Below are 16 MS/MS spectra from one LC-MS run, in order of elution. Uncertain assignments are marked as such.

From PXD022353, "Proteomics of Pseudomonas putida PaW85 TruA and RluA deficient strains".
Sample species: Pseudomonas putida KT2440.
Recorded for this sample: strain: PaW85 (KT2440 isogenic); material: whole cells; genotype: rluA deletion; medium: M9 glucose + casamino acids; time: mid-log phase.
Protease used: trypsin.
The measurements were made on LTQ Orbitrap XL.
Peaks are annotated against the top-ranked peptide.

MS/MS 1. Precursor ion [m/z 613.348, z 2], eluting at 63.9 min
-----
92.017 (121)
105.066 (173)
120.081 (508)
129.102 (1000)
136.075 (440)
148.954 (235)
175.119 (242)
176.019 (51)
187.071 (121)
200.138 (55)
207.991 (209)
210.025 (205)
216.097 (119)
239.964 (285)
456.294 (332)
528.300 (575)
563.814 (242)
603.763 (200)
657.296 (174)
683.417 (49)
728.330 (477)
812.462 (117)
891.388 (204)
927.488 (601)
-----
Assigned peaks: 175.119: y1 +R | 456.294: y4 +PLA | 683.417: y6 +NL | 812.462: y7 +E | 927.488: y8 +D | 528.300: y9(2+) +K | 563.814: y10(2+) +A
Putative peptide: VAKDENLPLAR
Match probability: 99%
Formula: C53H92N16O17
Cleavages seen: 7 of 10
Protein match: Dipeptidase (PP_0203, Q88RC9)

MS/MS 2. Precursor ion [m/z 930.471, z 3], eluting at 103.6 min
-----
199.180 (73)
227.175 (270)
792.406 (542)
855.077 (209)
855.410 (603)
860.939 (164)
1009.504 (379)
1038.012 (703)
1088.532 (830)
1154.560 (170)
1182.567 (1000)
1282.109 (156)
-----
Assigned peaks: 792.406: y15(2+) | 860.939: y16(2+) +H | 1009.504: y19(2+) +PEA | 1038.012: y20(2+) +G | 1088.532: y21(2+) +T | 1182.567: y23(2+) +GM | 1282.109: y25(2+) +AQ | 855.077: y25(3+) | 227.175: b2 +LL | 199.180: a2 | 855.410: y25(3+) 13C
Putative peptide: LLAQGMTGPEAHPLSRPSQVEGEAASR
Match probability: 90%
Formula: C117H193N37O40S
Cleavages seen: 7 of 26

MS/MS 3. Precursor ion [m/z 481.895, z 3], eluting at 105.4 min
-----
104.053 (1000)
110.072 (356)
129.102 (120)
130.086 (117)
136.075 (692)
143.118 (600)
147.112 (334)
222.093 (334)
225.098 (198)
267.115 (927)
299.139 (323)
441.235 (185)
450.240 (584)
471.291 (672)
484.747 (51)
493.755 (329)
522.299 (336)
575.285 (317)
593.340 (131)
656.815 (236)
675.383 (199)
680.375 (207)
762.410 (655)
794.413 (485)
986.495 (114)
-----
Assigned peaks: 147.112: y1 +K | 471.291: y5 | 675.383: y7 +GF | 762.410: y8 +S | 450.240: y9(2+) +H | 986.495: y10 +S | 493.755: y10(2+) | 575.285: y11(2+) +Y | 656.815: y12(2+) +Y | 129.102: y1-18 | 130.086: y1-17 | 441.235: y9-18(2+) | 484.747: y10-18(2+) | 267.115: a2 | 225.098: internal-SH | 104.053: immonium M | 110.072: immonium H | 136.075: immonium Y
Putative peptide: MYYSHSGFPGGIK
Match probability: 99%
Formula: C67H94N16O18S
Cleavages seen: 8 of 12
Protein match: Large ribosomal subunit protein uL13 (rplM, Q88N97)

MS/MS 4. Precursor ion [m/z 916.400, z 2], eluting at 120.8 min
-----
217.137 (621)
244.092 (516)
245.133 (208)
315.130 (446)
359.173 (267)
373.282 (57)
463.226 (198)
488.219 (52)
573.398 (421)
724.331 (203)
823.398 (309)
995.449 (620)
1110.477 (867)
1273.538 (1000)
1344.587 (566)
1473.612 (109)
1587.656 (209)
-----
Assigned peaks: 463.226: y4 | 724.331: y6 +NF | 823.398: y7 +V | 995.449: y9 +GD | 1110.477: y10 +D | 1273.538: y11 +Y | 1344.587: y12 +A | 1473.612: y13 +E | 1587.656: y14 +N | 245.133: b2 +MI | 359.173: b3 +N | 488.219: b4 +E | 217.137: a2 | 244.092: internal-NE | 315.130: internal-NEA
Putative peptide: MINEAYDGDVNFSNSR
Match probability: 99%
Formula: C76H114N22O29S
Cleavages seen: 9 of 15
Protein match: Uncharacterized protein (PP_1959, Q88LH3)

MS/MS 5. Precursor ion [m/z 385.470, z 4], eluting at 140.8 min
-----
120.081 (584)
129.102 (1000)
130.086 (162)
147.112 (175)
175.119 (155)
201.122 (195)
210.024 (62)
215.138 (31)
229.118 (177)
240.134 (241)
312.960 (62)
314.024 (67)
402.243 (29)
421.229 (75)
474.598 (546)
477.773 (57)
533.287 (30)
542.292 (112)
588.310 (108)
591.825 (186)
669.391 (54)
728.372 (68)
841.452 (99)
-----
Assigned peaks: 147.112: y1 +K | 728.372: y5 | 841.452: y6 +L | 421.229: y6(2+) | 477.773: y7(2+) +I | 542.292: y8(2+) +E | 591.825: y9(2+) +V | 229.118: b2 +VE | 129.102: y1-18 | 130.086: y1-17 | 533.287: y8-18(2+) | 201.122: a2 | 120.081: immonium F
Putative peptide: VEKVEILDRYFK
Match probability: 99%
Formula: C72H115N17O20
Cleavages seen: 7 of 11
Protein match: Phosphomannomutase/phosphoglucomutase (algC, Q88C93)

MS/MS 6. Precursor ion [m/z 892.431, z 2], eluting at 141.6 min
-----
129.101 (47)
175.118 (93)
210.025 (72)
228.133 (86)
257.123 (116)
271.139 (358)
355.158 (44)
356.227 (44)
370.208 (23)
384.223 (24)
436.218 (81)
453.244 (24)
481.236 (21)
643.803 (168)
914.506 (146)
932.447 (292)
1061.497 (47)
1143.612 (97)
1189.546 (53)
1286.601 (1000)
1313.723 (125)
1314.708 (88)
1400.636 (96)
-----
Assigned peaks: 175.118: y1 +R | 932.447: y8 | 1061.497: y9 +E | 1189.546: y11 +GA | 1286.601: y12 +P | 643.803: y12(2+) | 1400.636: y13 +N | 271.139: b3 +GVN | 384.223: b4 +L | 481.236: b5-17 | 129.101: a2 | 356.227: a4 | 228.133: internal-NL | 355.158: internal-PGAE
Putative peptide: GVNLNPGAEPEDMVSVR
Match probability: 90%
Formula: C74H122N22O27S
Cleavages seen: 7 of 16
Protein match: CmaX protein (cmaX, Q88L50)
Likely also present: AGQIVGITQPAVSNALSR/2 at m/z 891.50, with 257.123: b3 | 370.208: b4 | 914.506: y9 | 1143.612: y11

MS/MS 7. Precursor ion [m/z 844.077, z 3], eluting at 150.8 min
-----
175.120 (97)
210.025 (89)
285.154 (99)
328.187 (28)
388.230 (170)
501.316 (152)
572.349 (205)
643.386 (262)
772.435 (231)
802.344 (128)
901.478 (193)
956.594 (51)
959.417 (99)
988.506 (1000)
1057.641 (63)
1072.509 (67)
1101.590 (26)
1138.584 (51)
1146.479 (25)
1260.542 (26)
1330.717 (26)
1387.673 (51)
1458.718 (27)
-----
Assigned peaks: 175.120: y1 +R | 388.230: y4 +AAA | 501.316: y5 +I | 572.349: y6 +A | 643.386: y7 +A | 772.435: y8 +E | 901.478: y9 +E | 988.506: y10 +S | 1101.590: y11 +I
Putative peptide: EKGAQNGC[Carbamidomethyl]ILAGDDISEEAAIAAAR
Match probability: 90%
Formula: C103H172N32O40S
Cleavages seen: 9 of 24
Protein match: Carbamoyl phosphate synthase small chain (carA, A0AAD0P987)

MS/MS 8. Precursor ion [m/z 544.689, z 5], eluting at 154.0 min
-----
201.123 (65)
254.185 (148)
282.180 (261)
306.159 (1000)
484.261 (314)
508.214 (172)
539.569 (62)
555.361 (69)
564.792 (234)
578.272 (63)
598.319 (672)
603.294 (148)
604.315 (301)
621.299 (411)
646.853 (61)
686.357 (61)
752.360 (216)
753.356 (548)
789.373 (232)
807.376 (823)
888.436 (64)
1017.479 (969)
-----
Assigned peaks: 686.357: y6 | 564.792: y11(2+) | 484.261: b4 | 598.319: b10(2+) | 646.853: b11(2+) +P
Putative peptide: RQQAIYAHLNPWIANGSIHAVTMK
Match probability: 60%

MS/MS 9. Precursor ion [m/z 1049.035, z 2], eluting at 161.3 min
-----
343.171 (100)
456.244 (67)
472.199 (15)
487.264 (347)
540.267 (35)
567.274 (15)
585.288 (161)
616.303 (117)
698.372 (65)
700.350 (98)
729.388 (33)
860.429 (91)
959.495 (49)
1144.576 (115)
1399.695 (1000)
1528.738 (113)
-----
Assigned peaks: 487.264: y4 | 616.303: y5 +E | 729.388: y6 +L | 860.429: y7 +M | 959.495: y8 +V | 1144.576: y10 +GQ | 1399.695: y13 +PSA | 700.350: y13(2+) | 1528.738: y14 +E | 456.244: b5 | 698.372: b7 +LE
Putative peptide: ILGGDLEPSAGQVMLEPNTR
Match probability: 90%
Formula: C89H149N25O31S
Cleavages seen: 9 of 19
Protein match: Probable ATP-binding protein YbiT (ybiT, Q88IR3)

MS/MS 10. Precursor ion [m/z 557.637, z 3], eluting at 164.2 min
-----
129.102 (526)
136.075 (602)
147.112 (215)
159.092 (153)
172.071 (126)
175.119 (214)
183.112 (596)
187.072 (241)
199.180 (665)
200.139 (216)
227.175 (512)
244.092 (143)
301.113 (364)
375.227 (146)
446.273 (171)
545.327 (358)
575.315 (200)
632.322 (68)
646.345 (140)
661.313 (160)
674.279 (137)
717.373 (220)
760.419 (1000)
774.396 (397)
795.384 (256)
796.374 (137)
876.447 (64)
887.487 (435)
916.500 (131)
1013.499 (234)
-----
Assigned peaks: 147.112: y1 +K | 375.227: y3 +VE | 545.327: y5 +GL | 760.419: y7 +SQ | 916.500: y9 +GV | 172.071: b2 +NG | 301.113: b3 +E | 129.102: y1-18 | 795.384: b8-17
Putative peptide: NGEIIDLGVSQGLVEK
Match probability: 90%
Formula: C72H123N19O26
Cleavages seen: 7 of 15
Protein match: Protein RecA (recA, Q88ME4)

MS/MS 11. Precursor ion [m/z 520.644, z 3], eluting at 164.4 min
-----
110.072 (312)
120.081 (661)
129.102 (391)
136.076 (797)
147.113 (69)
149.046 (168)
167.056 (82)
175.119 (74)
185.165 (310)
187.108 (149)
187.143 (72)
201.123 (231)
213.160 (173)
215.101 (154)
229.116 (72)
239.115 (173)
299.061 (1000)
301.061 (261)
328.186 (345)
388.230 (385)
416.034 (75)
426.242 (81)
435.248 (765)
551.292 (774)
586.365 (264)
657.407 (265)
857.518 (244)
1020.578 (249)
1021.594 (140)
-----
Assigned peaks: 147.113: y1 +K | 586.365: y5 | 657.407: y6 +A | 857.518: y8 +SL | 1020.578: y9 +Y | 215.101: b2 +VD | 328.186: b3 +L | 129.102: y1-18 | 187.108: a2 | 136.076: immonium Y
Putative peptide: VDLVIYSLASPVRK
Match probability: 99%
Formula: C72H122N18O20
Cleavages seen: 7 of 13
Protein match: Enoyl-[acyl-carrier-protein] reductase [NADH] (fabV, Q88E33)

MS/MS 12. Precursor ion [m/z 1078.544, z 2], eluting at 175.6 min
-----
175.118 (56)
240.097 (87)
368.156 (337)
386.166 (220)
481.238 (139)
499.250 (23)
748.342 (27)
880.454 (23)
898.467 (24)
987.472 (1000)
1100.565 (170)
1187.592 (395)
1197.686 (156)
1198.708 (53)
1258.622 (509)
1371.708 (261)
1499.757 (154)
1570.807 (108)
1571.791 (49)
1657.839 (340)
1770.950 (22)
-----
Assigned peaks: 175.118: y1 +R | 748.342: y6 | 987.472: y9 +PAA | 1100.565: y10 +L | 1187.592: y11 +S | 1258.622: y12 +A | 1371.708: y13 +L | 1499.757: y14 +Q | 1570.807: y15 +A | 1657.839: y16 +S | 386.166: b3 +EQQ | 499.250: b4 +I | 898.467: b8 | 240.097: b2-18 | 368.156: b3-18 | 481.238: b4-18 | 880.454: b8-18
Putative peptide: EQQISAQLASLPAASELEDR
Match probability: 99%
Formula: C90H150N26O35
Cleavages seen: 11 of 19
Protein match: Uroporphyrin-III C-methyltransferase (PP_0188, Q88RE3)

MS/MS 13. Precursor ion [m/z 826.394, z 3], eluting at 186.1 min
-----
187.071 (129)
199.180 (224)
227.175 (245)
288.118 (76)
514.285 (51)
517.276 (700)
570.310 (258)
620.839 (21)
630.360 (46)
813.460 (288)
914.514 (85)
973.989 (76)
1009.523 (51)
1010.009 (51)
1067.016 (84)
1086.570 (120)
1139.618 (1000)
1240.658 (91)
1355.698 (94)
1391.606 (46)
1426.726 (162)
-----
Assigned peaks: 517.276: y4 | 630.360: y5 +I | 1086.570: y9 | 973.989: y16(2+) | 1009.523: y17(2+) +A | 1067.016: y18(2+) +D | 187.071: b2 +AD | 1391.606: b13 | 288.118: internal-TDA
Putative peptide: ADGTDANFIRSDQPDMLIPSWK
Match probability: 90%
Formula: C108H165N29O36S
Cleavages seen: 7 of 21
Protein match: DUF2782 domain-containing protein (PP_0122, Q88RK7)
Likely also present: LLADTPQTPELWLR/2 at m/z 826.96, with 227.175: b2 | 514.285: b5 | 813.460: y6 | 914.514: y7 | 1139.618: y9 | 1240.658: y10 | 1355.698: y11 | 1426.726: y12

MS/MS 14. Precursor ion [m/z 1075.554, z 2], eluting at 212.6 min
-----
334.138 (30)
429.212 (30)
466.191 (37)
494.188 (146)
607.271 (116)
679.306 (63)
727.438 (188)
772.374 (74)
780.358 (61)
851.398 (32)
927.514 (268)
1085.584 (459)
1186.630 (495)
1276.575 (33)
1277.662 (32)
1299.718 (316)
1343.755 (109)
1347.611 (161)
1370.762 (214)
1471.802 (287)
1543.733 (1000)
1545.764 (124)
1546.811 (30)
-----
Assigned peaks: 927.514: y9 | 1085.584: y11 +GT | 1186.630: y12 +T | 1299.718: y13 +L | 1370.762: y14 +A | 1471.802: y15 +T | 334.138: b3 +AFD | 679.306: b6 +PTF | 780.358: b7 +T | 851.398: b8 +A
Putative peptide: AFDPTFTALTGTPEEIAAVAK
Match probability: 90%
Formula: C98H152N22O32
Cleavages seen: 7 of 20
Protein match: Cytochrome oxidase biogenesis protein (PP_2379, Q88KB1)

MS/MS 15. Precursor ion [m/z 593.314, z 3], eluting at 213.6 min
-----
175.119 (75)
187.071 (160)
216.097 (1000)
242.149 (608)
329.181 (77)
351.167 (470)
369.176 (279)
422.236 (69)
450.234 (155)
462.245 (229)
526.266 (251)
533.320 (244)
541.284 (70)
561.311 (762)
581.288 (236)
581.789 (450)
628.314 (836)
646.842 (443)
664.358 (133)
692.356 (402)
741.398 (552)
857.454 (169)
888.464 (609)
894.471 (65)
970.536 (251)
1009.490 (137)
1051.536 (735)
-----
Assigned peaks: 175.119: y1 +R | 541.284: y5 | 628.314: y6 +S | 741.398: y7 +I | 888.464: y8 +F | 1051.536: y9 +Y | 526.266: y9(2+) | 646.842: y11(2+) +LQ | 187.071: b2 +EG | 581.288: y10-18(2+) | 581.789: y10-17(2+) | 369.176: b4-18 | 242.149: internal-LQ
Putative peptide: EGLSVLQYFISTHGAR
Match probability: 99%
Formula: C80H124N22O24
Cleavages seen: 8 of 15
Protein match: DNA-directed RNA polymerase subunit beta' (rpoC, Q88QP1)

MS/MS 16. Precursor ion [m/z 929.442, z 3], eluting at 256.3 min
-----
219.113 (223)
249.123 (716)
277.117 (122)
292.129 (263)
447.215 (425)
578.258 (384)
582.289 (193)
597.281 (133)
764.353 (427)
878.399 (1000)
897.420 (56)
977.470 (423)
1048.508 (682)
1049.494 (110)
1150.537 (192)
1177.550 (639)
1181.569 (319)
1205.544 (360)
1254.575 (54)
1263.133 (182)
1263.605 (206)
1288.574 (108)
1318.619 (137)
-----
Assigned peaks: 447.215: y4 | 578.258: y5 +M | 764.353: y7 +SV | 878.399: y8 +N | 977.470: y9 +V | 1048.508: y10 +A | 1177.550: y11 +E | 219.113: b2 +FA | 1205.544: b11 | 1318.619: b12 +L | 1288.574: y12-17 | 249.123: internal-TF | 292.129: internal-YQ
Putative peptide: FATPEPQDTFALYQEAVNSVMNGEK
Match probability: 90%
Formula: C123H184N30O42S
Cleavages seen: 10 of 24
Protein match: KAP NTPase domain-containing protein (PP_1936, Q88LJ5)